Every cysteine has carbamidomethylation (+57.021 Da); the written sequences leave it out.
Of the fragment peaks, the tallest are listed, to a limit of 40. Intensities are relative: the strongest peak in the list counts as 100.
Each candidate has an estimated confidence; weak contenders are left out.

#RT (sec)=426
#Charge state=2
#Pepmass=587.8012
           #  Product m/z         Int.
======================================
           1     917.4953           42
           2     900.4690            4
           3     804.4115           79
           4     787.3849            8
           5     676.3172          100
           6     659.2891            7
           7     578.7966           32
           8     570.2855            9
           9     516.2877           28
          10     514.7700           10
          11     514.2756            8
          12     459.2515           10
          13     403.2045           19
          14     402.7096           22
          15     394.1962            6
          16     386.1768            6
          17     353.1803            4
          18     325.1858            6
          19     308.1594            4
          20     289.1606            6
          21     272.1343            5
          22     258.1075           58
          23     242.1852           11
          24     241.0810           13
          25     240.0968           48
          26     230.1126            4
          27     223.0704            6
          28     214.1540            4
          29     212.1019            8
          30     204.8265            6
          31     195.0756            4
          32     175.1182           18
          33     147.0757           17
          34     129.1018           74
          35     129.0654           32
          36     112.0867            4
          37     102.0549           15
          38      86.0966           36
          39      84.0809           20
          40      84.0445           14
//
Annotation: 175.1182 y1 +R; 289.1606 y2 +N; 403.2045 y3 +N; 516.2877 y4 +L; 676.3172 y5 +C; 804.4115 y6 +K; 402.7096 y6++; 917.4953 y7 +I; 459.2515 y7++; 258.1075 b2 +EQ; 272.1343 y2-NH3; 386.1768 y3-NH3; 659.2891 y5-NH3; 787.3849 y6-NH3; 394.1962 y6-NH3++; 900.4690 y7-NH3; 514.7700 y8-NH3++; 240.0968 b2-H2O; 241.0810 b2-NH3; 353.1803 b3-H2O; 102.0549 a1; 230.1126 a2; 578.7966 precursor-H2O++; 242.1852 int. IK; 84.0445 Imm-E-H2O; 84.0809 Imm-K-NH3; 86.0966 Imm-L/I; 112.0867 Imm-R-NH3
Best candidate: EQIKCLNNR (0.99)
PTMs: only the fixed ones; Chemical formula: C47H83N17O16S; Error: -3.9 ppm; Explained intensity: 78%; Bond coverage: 7 of 8; Measured neutral mass: 1173.588 Da

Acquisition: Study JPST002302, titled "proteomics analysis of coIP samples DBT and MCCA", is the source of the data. Sample organism: Mus musculus. Sample conditions: genotype: wild type; treatment: anti-MCCA antibody pull-down. Proteolytic enzyme: trypsin. Peptides were fragmented with HCD and the spectra were recorded on Q Exactive.